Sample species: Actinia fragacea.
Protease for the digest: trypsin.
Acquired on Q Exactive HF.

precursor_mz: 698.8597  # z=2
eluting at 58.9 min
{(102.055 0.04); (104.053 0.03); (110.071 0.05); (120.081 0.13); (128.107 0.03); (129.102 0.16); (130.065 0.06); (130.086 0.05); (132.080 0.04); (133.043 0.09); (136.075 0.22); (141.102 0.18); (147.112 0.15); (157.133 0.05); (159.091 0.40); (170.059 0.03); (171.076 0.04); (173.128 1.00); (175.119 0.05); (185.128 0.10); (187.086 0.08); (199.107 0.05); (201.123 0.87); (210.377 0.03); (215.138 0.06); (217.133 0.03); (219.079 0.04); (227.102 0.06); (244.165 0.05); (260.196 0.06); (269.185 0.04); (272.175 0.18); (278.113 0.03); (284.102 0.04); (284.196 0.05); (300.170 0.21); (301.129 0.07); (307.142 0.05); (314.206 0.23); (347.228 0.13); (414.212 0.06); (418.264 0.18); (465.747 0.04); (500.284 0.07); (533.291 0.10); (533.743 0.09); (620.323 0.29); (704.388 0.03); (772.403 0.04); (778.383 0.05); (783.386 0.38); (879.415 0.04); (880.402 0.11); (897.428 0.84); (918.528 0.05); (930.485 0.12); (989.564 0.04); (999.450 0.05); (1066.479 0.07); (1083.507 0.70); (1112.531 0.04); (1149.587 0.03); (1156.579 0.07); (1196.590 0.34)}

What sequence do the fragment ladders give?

The precursor ion (m/z 698.8597, charge 2+) has a neutral mass of 1395.705 Da.

We read the y series from the C-terminus, starting from water plus a proton (19.018):
y1 147.112: +128.094 = K
y2 260.196: +113.084 = L/I
y3 347.228: +87.032 = S
y4 418.264: +71.036 = A
y5 533.291: +115.027 = D
y6 620.323: +87.032 = S
y7 783.386: +163.063 = Y
y8 897.428: +114.042 = N
y9 1083.507: +186.079 = W
y10 1196.590: +113.083 = L/I
Interval from the last y ion to the full peptide (MH+): 200.12 = a gap consistent with L/I + S, or T + V

b ladder, starting at 1.007 for a proton, read from the N-terminus:
b2 201.123: +200.116 = a gap consistent with L/I + S, or T + V
b3 314.206: +113.083 = L/I
b4 500.284: +186.078 = W

Combined: {200.116}LWNYSDASLK. These steps give only the mass of each gap. Read L as L or I.

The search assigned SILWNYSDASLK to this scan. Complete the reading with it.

200.116 Da is SI, whose residues add up to 200.116.
The peptide's calculated mass is 1395.703 Da.

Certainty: 0.99
Marked peaks: {"y1-H2O": 129.102, "y1-NH3": 130.086, "immonium Y": 136.075, "y1": 147.112, "immonium W": 159.091, "a2": 173.128, "b2": 201.123, "y2": 260.196, "LW-CO internal": 272.175, "NY internal": 278.113, "LW internal": 300.170, "WN internal": 301.129, "b3": 314.206, "y3": 347.228, "LWN internal": 414.212, "y4": 418.264, "b4": 500.284, "y5": 533.291, "y9-NH3^2+": 533.743, "y6": 620.323, "y7": 783.386, "y8-H2O": 879.415, "y8-NH3": 880.402, "y8": 897.428, "y9-NH3": 1066.479, "y9": 1083.507, "y10": 1196.590}